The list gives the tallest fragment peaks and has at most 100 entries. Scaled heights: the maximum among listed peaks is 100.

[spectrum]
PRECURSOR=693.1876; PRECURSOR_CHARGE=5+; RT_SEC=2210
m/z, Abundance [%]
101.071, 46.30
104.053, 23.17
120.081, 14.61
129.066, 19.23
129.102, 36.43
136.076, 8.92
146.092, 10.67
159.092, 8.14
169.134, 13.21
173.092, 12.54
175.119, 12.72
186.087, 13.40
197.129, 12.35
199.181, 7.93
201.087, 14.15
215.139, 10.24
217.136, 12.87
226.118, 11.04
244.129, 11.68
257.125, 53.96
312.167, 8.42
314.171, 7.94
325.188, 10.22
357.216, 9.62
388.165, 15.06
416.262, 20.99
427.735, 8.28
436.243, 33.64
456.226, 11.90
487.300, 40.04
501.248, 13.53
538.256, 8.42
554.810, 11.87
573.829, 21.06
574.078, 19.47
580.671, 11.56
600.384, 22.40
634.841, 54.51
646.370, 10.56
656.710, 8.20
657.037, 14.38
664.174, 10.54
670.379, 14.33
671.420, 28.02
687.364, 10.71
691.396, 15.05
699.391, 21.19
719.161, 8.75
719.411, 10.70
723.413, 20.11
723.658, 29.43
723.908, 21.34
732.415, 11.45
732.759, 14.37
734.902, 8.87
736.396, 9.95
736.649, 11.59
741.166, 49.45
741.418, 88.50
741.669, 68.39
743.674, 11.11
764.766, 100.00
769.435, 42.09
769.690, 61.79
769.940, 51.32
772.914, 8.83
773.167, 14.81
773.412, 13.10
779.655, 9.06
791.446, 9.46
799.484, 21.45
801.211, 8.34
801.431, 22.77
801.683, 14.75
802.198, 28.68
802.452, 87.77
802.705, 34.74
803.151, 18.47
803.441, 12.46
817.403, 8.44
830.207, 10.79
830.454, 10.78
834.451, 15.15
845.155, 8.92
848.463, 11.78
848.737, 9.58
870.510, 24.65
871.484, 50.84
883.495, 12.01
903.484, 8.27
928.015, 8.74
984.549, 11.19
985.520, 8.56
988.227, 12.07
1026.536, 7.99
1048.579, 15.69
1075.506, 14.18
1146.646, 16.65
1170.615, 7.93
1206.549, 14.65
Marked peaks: 175.119 is y1, 416.262 is y4, 487.300 is y5, 600.384 is y6, 671.420 is y7, 799.484 is y8, 870.510 is y9, 580.671 is y17+++, 928.015 is y18++, 984.549 is y19++, 656.710 is y19+++, 1048.579 is y20++, 699.391 is y20+++, 732.415 is y21+++, 1146.646 is y22++, 764.766 is y22+++, 802.452 is y23+++, 845.155 is y24+++, 883.495 is y25+++, 129.066 is b2, 257.125 is b3, 388.165 is b4, 501.248 is b5, 1170.615 is b11, 634.841 is y13-NH3++, 670.379 is y14-NH3++, 101.071 is a2, 314.171 is internal LAE, 325.188 is internal PVQ, 357.216 is internal IDK, 104.053 is imm M
Candidates:
1. AGQMLAEIDKLPVQLDVQRAEASKAQAIAGIAR: confident, 99%
Mods: none; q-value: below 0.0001; Residues whose order the peaks leave open: A1-G2, A6-I8, V17-K24, G30-A32

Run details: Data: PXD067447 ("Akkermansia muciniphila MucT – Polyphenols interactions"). The sample was taken from Akkermansia muciniphila ATCC BAA-835. The sample: strain: MucT (ATCC BAA-835); material: cells; medium: basal medium; treatment: vehicle control; time: 12 h. Proteolysis was carried out with trypsin. Precursors were fragmented using HCD; instrument: Orbitrap Exploris 480.